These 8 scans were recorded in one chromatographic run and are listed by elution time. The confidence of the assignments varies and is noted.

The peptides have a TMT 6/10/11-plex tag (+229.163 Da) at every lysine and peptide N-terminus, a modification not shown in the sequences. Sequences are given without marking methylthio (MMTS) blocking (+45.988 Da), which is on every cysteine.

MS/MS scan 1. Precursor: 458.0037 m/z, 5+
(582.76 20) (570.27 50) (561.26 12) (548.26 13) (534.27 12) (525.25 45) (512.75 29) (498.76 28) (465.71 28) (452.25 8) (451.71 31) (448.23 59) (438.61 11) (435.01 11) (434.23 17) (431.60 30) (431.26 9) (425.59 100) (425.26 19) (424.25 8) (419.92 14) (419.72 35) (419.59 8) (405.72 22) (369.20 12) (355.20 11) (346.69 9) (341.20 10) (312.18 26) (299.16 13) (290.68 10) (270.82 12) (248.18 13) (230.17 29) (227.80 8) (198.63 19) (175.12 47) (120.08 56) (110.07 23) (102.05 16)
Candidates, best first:
* GHREEGEEFS(+79.97)REYGHR selected as M+2, 50%
* GHREEGEEFSREY(+79.97)GHR selected as M+2, 35%
Localization is not certain.
Annotation (first sequence): imm(E) at 102.05 | imm(H) at 110.07 | imm(F) at 120.08 | y1+ at 175.12 | whole tag at 230.17 | b3++ at 290.68 | b6+++ at 299.16 | y2+ at 312.18 | b4-NH3++ at 346.69 | b4++ at 355.20 | y3+ at 369.20 | b5++ at 419.72 | b2+ at 424.25 | b6++ at 448.23 | b7++ at 512.75

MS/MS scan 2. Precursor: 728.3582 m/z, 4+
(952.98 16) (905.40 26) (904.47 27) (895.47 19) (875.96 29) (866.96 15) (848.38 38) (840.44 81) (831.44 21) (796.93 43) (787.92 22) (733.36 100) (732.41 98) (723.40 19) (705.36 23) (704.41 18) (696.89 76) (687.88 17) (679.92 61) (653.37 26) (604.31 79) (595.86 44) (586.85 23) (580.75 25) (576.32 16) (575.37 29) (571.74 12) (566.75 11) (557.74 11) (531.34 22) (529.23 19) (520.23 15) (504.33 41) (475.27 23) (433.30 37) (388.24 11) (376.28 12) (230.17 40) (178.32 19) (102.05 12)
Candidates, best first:
* ASSEEDGTN(-17.03)GASEASDEKEAAGK, 75%
Annotation: imm(E) at 102.05 | whole tag at 230.17 | y1+ at 376.28 | b2+ at 388.24 | y2+ at 433.30 | b3+ at 475.27 | y3+ at 504.33 | y6++ at 531.34 | y4+ at 575.37 | a4+ at 576.32 | y7-H2O++ at 586.85 | y7++ at 595.86 | b4+ at 604.31 | y8++ at 653.37 | y9-H2O++ at 687.88 | y9++ at 696.89 | y5+ at 704.41 | a5+ at 705.36 | y10-H2O++ at 723.40 | y10++ at 732.41 | b5+ at 733.36 | y11-H2O++ at 787.92 | y11++ at 796.93 | y12-H2O++ at 831.44 | y12++ at 840.44 | b6+ at 848.38 | y13-H2O++ at 866.96 | y13++ at 875.96 | y14-H2O++ at 895.47 | y14++ at 904.47 | b7+ at 905.40 | y15++ at 952.98

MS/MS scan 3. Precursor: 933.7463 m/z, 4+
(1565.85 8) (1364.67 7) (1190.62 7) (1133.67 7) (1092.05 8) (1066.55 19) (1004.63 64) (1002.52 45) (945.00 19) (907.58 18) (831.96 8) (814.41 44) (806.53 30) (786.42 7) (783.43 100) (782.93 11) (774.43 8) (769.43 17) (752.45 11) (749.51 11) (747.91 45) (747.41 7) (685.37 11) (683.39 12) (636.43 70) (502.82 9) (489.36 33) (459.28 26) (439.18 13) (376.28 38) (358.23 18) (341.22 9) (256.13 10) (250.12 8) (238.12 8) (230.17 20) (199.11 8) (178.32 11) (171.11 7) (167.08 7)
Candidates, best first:
* QTPEEPPKEAPPEDQS(-18.01)PTAEEPTGIFLK, 50%
* QTPEEPPKEAPPEDQSPT(-18.01)AEEPTGIFLK, 25%
* QTPEEPPKEAPPEDQSPTAE(-18.01)EPTGIFLK, 10%
Localization is not certain.
Annotation (first sequence): internal-S(-18.01)P at 167.08 | internal-GI at 171.11 | internal-TP at 199.11 | whole tag at 230.17 | internal-PTG-H2O at 238.12 | internal-PTG at 256.13 | b1+ at 358.23 | y1+ at 376.28 | internal-PPED at 439.18 | b2+ at 459.28 | y2+ at 489.36 | y7++ at 502.82 | y3+ at 636.43 | b8++ at 683.39 | b4+ at 685.37 | b9++ at 747.91 | y4+ at 749.51 | internal-PPKEA at 752.45 | b10-H2O++ at 774.43 | b10++ at 783.43 | a5+ at 786.42 | y5+ at 806.53 | b5+ at 814.41 | b11++ at 831.96 | y6+ at 907.58 | b13++ at 945.00 | b14++ at 1002.52 | y7+ at 1004.63 | b15++ at 1066.55 | b16-H2O++ at 1092.05 | y8+ at 1133.67 | b21++ at 1364.67 | b10+ at 1565.85

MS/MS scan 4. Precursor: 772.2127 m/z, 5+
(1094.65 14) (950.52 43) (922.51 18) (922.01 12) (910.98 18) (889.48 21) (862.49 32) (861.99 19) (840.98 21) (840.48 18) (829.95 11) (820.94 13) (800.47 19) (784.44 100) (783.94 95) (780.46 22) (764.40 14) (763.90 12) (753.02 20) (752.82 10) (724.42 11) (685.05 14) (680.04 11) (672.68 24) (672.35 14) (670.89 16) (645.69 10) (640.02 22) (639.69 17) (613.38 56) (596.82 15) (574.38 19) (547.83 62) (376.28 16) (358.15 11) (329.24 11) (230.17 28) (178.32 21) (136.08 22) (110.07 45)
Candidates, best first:
* VASLS(+79.97)PARTPPASLYHGYLPENGVLRPEPTK selected as M+1, 40%
* VASLSPART(+79.97)PPASLYHGYLPENGVLRPEPTK selected as M+1, 10%
* VAS(+79.97)LSPARTPPASLYHGYLPENGVLRPEPTK selected as M+1, 10%
Localization is not certain.
Annotation (first sequence): imm(H) at 110.07 | imm(Y) at 136.08 | whole tag at 230.17 | b1+ at 329.24 | internal-YHG at 358.15 | y1+ at 376.28 | b9-H3PO4++ at 547.83 | y3+ at 574.38 | b9++ at 596.82 | y9++ at 613.38 | b17+++ at 672.35 | b17+++ M+1 at 672.68 | b13-H2O++ at 763.90 | b19+++ at 764.40 | b14-H3PO4++ at 780.46 | y5+ at 800.47 | b15-H3PO4++ at 861.99 | b15-H3PO4++ M+1 at 862.49 | b15++ at 910.98 | b9-H3PO4+ at 1094.65

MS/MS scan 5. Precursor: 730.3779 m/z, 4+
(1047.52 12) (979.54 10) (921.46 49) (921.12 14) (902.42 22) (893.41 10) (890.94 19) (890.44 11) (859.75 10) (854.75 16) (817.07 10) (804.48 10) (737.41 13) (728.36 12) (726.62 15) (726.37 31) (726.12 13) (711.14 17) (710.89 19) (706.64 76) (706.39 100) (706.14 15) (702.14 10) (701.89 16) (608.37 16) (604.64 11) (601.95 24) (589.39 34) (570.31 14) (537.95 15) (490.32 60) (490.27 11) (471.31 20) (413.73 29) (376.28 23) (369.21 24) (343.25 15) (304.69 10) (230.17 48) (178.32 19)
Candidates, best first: none found

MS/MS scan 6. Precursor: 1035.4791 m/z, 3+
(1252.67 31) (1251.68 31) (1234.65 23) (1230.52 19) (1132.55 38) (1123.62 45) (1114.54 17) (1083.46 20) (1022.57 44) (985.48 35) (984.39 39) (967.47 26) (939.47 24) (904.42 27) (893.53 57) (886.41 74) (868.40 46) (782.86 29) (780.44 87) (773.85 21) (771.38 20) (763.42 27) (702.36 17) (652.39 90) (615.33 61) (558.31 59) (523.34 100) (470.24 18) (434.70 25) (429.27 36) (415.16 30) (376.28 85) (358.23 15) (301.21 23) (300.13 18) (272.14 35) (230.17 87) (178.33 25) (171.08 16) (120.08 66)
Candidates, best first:
* AGAEGSSNVFS(+79.97)M(+15.99)FDQTQIQEFKE, 65%
* AGAEGSS(+79.97)NVFSM(+15.99)FDQTQIQEFKE, 20%
Localization is not certain.
Annotation (first sequence): imm(F) at 120.08 | whole tag at 230.17 | b1+ at 301.21 | b2+ at 358.23 | b3+ at 429.27 | b4+ at 558.31 | b5+ at 615.33 | y3+ at 652.39 | b6+ at 702.36 | y4-H2O+ at 763.42 | b7-H2O+ at 771.38 | b8-NH3+ at 886.41 | b9-NH3+ at 985.48 | y6+ at 1022.57 | b10-NH3+ at 1132.55 | y8-NH3+ at 1234.65 | y8+ at 1251.68 | y8+ M+1 at 1252.67

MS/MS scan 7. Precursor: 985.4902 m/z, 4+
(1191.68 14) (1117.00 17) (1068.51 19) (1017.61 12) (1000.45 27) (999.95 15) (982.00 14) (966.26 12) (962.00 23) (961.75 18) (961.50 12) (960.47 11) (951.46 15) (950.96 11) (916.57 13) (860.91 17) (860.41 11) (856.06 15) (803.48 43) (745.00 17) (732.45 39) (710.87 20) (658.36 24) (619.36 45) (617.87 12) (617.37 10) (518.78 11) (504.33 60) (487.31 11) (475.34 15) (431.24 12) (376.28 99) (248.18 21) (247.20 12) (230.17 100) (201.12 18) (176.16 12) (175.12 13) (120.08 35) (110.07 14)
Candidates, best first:
* SNPSHQRPLS(+79.97)PASCPTFSLNSLASSTLALDQK, 85%
Molecular formula: C160[13C]8H275N44[15N]2O56PS2
Theoretical neutral mass: 3937.9473 Da
Error: -4.0 ppm
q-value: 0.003
Annotation: imm(H) at 110.07 | imm(F) at 120.08 | internal-SL at 201.12 | whole tag at 230.17 | y1+ at 376.28 | b2+ at 431.24 | y2-NH3+ at 487.31 | y2+ at 504.33 | b7++ at 518.78 | y3+ at 619.36 | b10-H3PO4++ at 658.36 | y4+ at 732.45 | y5+ at 803.48 | b14-H3PO4++ at 860.41 | b14-H3PO4++ M+1 at 860.91 | y6+ at 916.57 | b16-NH3++ at 999.95 | b16-NH3++ M+1 at 1000.45 | y7+ at 1017.61 | b18-NH3++ at 1117.00 | y9+ at 1191.68

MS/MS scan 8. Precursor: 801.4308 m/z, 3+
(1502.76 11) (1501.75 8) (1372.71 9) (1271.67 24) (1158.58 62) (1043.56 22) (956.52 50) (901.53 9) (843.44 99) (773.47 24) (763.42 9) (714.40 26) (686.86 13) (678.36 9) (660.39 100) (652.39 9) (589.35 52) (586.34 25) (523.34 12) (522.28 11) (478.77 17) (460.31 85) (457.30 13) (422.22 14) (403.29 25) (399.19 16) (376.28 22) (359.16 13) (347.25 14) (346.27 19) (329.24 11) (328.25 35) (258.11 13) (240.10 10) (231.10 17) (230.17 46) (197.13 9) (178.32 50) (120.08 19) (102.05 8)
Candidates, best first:
* NLQEEISDLTEQLGS(-18.01)TGK, 60%
* NLQEEISDLTEQLGST(-18.01)GK, 25%
Localization is not certain.
Annotation (first sequence): imm(E) at 102.05 | whole tag at 230.17 | internal-TE at 231.10 | internal-QE-H2O at 240.10 | internal-QE at 258.11 | internal-TEQ at 359.16 | y1+ at 376.28 | b2+ at 457.30 | y4-NH3+ at 586.34 | y5+ at 660.39 | b4+ at 714.40 | y6+ at 773.47 | b5+ at 843.44 | y7+ at 901.53 | b6+ at 956.52 | b7+ at 1043.56 | b8+ at 1158.58 | b9+ at 1271.67 | b10+ at 1372.71 | b11+ at 1501.75 | b11+ M+1 at 1502.76

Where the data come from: The sample under study is from Mus musculus. The study asks how the natural compound Corylin delays aging in mice, using proteome, phosphoproteome and lysine acetylome profiling of quadriceps, kidney and liver from male and female mice. Young, aged, and aged Corylin-treated mice are compared, with samples multiplexed by TMT 10-plex labeling alongside a pooled reference channel. These runs are the phosphoproteome part. The sample: strain: C57BL/6J; material: quadriceps muscle; extract: TiO2 phosphopeptide enrichment (acetyl-lysine flow-through); sex: female; mixed groups: young, aged, aged + Corylin, pooled reference. The proteins had been digested by trypsin. Acquisition was done on Orbitrap Fusion Lumos.